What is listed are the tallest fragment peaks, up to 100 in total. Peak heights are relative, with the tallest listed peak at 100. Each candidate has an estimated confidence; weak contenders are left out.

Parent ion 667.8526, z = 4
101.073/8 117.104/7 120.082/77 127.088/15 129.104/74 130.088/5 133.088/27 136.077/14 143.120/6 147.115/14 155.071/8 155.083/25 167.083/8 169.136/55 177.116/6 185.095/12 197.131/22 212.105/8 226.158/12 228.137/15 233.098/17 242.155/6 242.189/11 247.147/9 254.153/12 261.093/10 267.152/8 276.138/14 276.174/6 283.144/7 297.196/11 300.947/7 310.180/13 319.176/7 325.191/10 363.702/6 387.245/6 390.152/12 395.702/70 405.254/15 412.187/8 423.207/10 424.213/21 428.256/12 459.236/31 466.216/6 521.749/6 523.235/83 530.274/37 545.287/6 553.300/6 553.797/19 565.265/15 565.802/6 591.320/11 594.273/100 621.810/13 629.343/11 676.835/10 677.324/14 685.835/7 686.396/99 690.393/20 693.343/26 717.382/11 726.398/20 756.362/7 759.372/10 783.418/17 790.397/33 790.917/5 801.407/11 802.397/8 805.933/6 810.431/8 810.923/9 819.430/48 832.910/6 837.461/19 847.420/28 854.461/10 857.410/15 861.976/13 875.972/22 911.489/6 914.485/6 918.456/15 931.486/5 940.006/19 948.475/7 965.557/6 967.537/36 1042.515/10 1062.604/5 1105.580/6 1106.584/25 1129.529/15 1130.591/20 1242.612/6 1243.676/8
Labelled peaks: 319.176 -> y3+ +SGR, 466.216 -> y4+ +M[+15.9949], 523.235 -> y5+ +G, 594.273 -> y6+ +A, 693.343 -> y7+ +V, 790.397 -> y8+ +P, 395.702 -> y8++, 847.420 -> y9+ +G, 424.213 -> y9++, 918.456 -> y10+ +A, 242.189 -> b2+ +KI, 428.256 -> b4+ +AD, 591.320 -> b5+ +Y, 690.393 -> b6+ +V, 837.461 -> b7+ +F, 965.557 -> b8+ +K, 1062.604 -> b9+ +P, 717.382 -> b13++, 790.917 -> b14++ +F, 819.430 -> b15++ +G, 875.972 -> b16++ +I, 911.489 -> b17++ +A, 940.006 -> b18++ +G, 459.236 -> y5-CH4SO+, 530.274 -> y6-CH4SO+, 629.343 -> y7-CH4SO+, 726.398 -> y8-CH4SO+, 363.702 -> y8-CH4SO++, 783.418 -> y9-CH4SO+, 854.461 -> y10-CH4SO+, 967.537 -> y11-CH4SO+, 810.431 -> b15-H2O++, 810.923 -> b15-NH3++, 931.486 -> b18-NH3++, 228.137 -> internal VAG, 242.155 -> internal GIA, 254.153 -> internal GPV, 283.144 -> internal PNA, 325.191 -> internal AGPV, 412.187 -> internal PNAE, 120.082 -> imm F, 136.077 -> imm Y
Interpretation: KIADYVFKPNAEGFGIAGPVAGM[+15.9949]SGR
How sure: 99%
Close rivals: none found
Modified residues: oxidation on M23
Chemical formula: C120H186N32O35S
Theoretical neutral mass: 2667.3479 Da
Error: +12.5 ppm
Share of listed intensity explained: 53%
Cleavages seen: 18 of 25
Protein match: Aldehyde-alcohol dehydrogenase (adhE, A0AB35G039)
Residues: 302-327
Species: Leuconostoc gelidum
Precursor neutral mass: 2667.381 Da
Residues whose order the peaks leave open: K1-I2, A3-D4, N10-G13, S24-R26

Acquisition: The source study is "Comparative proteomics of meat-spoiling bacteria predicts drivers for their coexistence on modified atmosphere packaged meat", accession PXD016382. Experimental condition: material: bacterial cells; medium: meat simulation medium; time: exponential growth phase. Protease for the digest: trypsin. Recorded with HCD fragmentation (instrument: Q Exactive HF-X).